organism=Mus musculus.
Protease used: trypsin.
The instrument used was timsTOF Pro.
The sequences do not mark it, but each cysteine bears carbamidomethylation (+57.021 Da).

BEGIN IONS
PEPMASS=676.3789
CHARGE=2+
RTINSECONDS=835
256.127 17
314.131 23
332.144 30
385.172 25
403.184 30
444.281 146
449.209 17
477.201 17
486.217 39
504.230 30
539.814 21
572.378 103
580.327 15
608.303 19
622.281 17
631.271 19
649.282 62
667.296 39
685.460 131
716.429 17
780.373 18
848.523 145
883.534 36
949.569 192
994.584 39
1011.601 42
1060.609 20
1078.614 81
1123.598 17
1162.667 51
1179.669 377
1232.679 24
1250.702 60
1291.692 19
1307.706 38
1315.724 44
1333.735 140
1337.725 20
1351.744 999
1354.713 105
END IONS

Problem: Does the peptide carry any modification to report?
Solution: No reportable modification.

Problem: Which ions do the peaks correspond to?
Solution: y4 (444.281); y5 +K (572.378); y6 +I (685.460); y7 +Y (848.523); y8 +T (949.569); y9 +E (1078.614); y9++ (539.814); y10 +T (1179.669); y11 +A (1250.702); b4 (403.184); b5 +T (504.230); b6 +Y (667.296); b7 +I (780.373); y9-H2O (1060.609); y11-H2O (1232.679); b3-H2O (256.127); b4-H2O (385.172); b5-H2O (486.217); b6-H2O (649.282); precursor (1351.744); int TET (332.144)

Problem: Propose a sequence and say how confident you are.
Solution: TATETYIKPISK
Certainty: near certain, 99%

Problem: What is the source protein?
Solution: Unconventional myosin-Va (Myo5a, Q99104), residues 382 to 393.

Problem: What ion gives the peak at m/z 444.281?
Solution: The m/z 444.281 peak is y4, meaning the last 4 residues (PISK), charge 1+.

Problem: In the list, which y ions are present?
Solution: y4, y5, y6, y7, y8, y9, y10 and y11.

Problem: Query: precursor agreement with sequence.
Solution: Error in ppm: +2.8 (calculated m/z 676.3770).